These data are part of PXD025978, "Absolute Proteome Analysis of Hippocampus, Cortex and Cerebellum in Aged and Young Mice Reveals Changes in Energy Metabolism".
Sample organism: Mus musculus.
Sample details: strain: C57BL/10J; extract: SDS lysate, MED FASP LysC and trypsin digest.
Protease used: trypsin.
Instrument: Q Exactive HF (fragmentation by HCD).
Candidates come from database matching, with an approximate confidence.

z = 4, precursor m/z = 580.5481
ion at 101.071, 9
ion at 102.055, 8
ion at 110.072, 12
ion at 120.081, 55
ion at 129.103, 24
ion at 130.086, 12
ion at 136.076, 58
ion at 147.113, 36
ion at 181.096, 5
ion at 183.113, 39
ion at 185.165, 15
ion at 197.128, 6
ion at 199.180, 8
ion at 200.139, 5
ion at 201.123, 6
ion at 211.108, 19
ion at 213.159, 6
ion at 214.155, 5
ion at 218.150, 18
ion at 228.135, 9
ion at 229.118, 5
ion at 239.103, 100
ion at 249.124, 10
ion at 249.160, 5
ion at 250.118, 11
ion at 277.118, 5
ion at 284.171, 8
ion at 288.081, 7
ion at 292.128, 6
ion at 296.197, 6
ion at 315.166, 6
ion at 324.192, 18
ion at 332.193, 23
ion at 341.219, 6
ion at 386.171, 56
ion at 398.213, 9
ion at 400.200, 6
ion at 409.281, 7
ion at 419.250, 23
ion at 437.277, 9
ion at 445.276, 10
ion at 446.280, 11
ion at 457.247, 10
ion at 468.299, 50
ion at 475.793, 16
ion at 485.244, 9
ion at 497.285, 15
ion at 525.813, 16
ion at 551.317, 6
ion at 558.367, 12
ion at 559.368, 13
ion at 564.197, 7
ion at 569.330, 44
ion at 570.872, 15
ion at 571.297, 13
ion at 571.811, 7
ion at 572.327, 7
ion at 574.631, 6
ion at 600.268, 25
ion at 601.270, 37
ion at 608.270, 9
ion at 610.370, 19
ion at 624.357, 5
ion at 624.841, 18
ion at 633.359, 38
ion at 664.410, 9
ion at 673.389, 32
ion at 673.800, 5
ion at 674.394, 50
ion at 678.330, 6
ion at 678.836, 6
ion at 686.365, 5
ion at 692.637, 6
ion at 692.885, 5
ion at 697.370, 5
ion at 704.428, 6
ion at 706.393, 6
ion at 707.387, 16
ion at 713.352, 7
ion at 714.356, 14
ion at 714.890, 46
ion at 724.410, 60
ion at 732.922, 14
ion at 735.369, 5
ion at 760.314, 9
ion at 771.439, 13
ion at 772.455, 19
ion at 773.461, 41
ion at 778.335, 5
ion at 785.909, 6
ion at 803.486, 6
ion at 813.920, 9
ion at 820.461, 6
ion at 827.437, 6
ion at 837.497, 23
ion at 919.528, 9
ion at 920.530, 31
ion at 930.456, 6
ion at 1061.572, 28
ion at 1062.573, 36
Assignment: FEDGDLTLYQSN(deam)AILRHLGR, 0.90
Calculated monoisotopic mass: 2318.1655 Da
Precursor error: -1.0 ppm
Explained intensity: 25%
Backbone bonds with an ion: 8 of 19
Assignments: 136.076 -> Imm-Y, 120.081 -> Imm-F, 468.299 -> y8++, 714.890 -> y12++, 569.330 -> y10++, 633.359 -> y11++, 624.841 -> y11-NH3++, 525.813 -> y9++, 771.439 -> y13++, 110.072 -> Imm-H, 249.124 -> a2, 101.071 -> Imm-Q, 760.314 -> b7-H2O, 102.055 -> Imm-E, 288.081 -> int. DGD, 564.197 -> b5, 277.118 -> b2, 778.335 -> b7, 624.357 -> y11-H2O++